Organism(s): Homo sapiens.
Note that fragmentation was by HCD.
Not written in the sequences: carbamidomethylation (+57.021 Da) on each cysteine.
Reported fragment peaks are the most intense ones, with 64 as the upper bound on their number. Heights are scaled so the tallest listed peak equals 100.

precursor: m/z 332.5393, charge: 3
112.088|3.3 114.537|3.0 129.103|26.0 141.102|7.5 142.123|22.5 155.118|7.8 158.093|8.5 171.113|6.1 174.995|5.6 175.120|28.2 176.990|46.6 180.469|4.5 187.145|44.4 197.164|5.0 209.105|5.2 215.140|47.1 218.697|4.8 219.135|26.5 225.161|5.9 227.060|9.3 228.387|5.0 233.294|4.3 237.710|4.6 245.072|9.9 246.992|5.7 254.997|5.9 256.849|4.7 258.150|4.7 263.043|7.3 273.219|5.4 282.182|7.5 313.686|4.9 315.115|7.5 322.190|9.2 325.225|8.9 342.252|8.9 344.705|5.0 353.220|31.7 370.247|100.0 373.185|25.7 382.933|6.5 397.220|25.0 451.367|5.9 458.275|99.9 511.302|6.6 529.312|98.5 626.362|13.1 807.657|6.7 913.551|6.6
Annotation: 175.120 [y1+ +R] | 458.275 [y4+ +SVP] | 529.312 [y5+ +A] | 626.362 [y6+ +P] | 313.686 [y6++] | 171.113 [b1+ +(+42.01)-K] | 370.247 [b3+ +KA] | 158.093 [y1-NH3+] | 511.302 [y5-H2O+] | 282.182 [b2-NH3+] | 141.102 [b2-H2O++] | 353.220 [b3-NH3+] | 342.252 [a3+] | 112.088 [immonium R-NH3]
Top candidate: (+42.01)-KKAPASVPR [almost certain]
Monoisotopic mass: 994.5924 Da; Mass error: +3.7 ppm; Stretches of unproven order: K2-A3, S6-P8